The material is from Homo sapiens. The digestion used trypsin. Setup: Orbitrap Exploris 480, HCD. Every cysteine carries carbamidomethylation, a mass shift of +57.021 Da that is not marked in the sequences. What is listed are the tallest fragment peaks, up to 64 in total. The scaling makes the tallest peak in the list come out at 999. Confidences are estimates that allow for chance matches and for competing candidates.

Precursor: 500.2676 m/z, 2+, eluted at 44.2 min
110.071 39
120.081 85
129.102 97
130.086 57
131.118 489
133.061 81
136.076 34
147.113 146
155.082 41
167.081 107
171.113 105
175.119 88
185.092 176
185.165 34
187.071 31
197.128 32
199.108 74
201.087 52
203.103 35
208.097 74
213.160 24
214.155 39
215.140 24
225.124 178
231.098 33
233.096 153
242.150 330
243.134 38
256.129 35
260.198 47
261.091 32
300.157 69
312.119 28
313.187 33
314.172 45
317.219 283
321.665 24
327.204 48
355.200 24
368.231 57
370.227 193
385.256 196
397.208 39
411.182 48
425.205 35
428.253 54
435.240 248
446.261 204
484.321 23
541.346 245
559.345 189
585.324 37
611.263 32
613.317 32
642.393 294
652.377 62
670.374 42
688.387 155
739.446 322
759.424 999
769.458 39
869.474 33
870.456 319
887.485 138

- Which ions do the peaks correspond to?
  175.119 y1 +R, 385.256 y3 +PL, 484.321 y4 +V, 541.346 y5 +G, 642.393 y6 +T, 739.446 y7 +P, 370.227 y7++, 261.091 b2 +EM, 368.231 y3-NH3, 313.187 y6-NH3++, 233.096 a2, 256.129 int(PTG), 355.200 int(PTGV)

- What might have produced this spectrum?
  1) EMPTGVPLR 99%

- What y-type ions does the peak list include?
  y1, y3, y4, y5, y6 and y7.

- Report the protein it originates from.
  Diamine oxidase [copper-containing] (AOC1, P19801), residues 420 to 428.